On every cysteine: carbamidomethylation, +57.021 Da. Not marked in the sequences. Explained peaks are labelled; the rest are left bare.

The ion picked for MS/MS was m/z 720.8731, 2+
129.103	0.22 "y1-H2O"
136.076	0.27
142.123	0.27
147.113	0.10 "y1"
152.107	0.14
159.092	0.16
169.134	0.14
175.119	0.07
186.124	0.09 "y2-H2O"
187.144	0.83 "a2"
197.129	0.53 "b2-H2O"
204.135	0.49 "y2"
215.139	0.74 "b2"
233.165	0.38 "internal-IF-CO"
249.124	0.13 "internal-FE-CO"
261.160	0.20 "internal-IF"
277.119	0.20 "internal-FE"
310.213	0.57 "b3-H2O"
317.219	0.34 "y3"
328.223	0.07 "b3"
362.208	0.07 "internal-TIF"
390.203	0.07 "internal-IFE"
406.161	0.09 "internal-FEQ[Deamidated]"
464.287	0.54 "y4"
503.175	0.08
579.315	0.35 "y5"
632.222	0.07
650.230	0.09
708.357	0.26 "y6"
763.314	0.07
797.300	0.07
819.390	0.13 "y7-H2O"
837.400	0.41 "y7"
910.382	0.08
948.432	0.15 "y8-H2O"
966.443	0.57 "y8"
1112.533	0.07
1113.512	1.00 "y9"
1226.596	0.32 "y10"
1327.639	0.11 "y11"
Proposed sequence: LTIFEQ[Deamidated]EN[Deamidated]FLGK
Probability: 0.99
Modifications: deamidation on Q6 and deamidation on N8
Calculated monoisotopic mass: 1439.7184 Da
Share of listed intensity explained: 85%
Cleavages seen: 11 of 11
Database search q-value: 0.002
Taxon: Homo sapiens

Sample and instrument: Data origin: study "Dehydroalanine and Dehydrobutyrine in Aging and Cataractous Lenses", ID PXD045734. The specimen is from Homo sapiens. The sample was digested using trypsin. The peptide ions were fragmented by HCD; the mass spectrometer was Q Exactive.